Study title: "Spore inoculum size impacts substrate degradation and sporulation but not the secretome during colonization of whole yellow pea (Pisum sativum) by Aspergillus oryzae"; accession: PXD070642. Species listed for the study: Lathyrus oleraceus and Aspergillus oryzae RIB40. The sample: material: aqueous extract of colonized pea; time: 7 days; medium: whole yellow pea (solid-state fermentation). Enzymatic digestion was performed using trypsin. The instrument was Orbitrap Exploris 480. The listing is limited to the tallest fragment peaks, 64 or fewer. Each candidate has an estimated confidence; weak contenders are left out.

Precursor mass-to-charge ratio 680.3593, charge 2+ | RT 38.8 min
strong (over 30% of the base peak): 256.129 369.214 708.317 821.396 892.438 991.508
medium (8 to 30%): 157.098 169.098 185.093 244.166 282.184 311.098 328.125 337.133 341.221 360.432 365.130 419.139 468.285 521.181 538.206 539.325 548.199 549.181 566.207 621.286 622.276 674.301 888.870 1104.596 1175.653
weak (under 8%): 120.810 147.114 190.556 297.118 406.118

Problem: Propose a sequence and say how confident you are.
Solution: SPAIVAISSGENSK
Assignment confidence: near certain, 99%
Also possible: n/a

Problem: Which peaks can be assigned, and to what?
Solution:
- 147.114: y1
- 621.286: y6
- 708.317: y7
- 821.396: y8
- 892.438: y9
- 991.508: y10
- 1104.596: y11
- 185.093: b2
- 256.129: b3
- 369.214: b4
- 468.285: b5
- 539.325: b6
- 157.098: a2
- 341.221: a4
- 169.098: internal PA
- 282.184: internal PAI

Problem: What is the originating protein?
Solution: DNA, SC005 (AO090005001526, Q2UPS7, Aspergillus oryzae), residues 390 to 403.

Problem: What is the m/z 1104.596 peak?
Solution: Peak m/z 1104.596 -> y11: the last 11 residues (IVAISSGENSK), charge 1+.

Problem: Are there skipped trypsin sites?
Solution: Zero.

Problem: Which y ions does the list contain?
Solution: y1, y6, y7, y8, y9, y10 and y11.